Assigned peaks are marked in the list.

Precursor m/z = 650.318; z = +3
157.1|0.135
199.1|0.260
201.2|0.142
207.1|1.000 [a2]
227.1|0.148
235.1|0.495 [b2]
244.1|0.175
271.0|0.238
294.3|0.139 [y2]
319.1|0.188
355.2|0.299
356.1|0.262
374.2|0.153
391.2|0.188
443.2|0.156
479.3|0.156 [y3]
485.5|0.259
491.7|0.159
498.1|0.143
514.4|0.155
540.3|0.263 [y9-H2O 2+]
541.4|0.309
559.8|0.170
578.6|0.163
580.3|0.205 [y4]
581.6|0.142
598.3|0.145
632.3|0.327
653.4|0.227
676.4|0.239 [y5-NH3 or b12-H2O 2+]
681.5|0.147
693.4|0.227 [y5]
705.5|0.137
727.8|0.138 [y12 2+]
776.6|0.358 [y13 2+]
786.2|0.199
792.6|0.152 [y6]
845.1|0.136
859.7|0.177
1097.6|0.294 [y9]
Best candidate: SFYPEEVSSMVLTK[+57.0215]M[+15.9949]K
Confidence in the match: favoured
Neutral mass: 1947.932 Da

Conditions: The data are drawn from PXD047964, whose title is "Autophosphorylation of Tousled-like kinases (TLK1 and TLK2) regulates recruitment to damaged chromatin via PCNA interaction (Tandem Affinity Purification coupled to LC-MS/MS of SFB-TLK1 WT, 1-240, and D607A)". Sample: Homo sapiens. Recorded for this sample: strain: HEK293T; material: cells; treatment: tandem affinity purification with SFB-TLK1 bait; extract: streptavidin and S-protein affinity purified complexes. The protease used was trypsin. Note that the instrument was Orbitrap Fusion Lumos. Fragment m/z values are accurate only to about 0.5.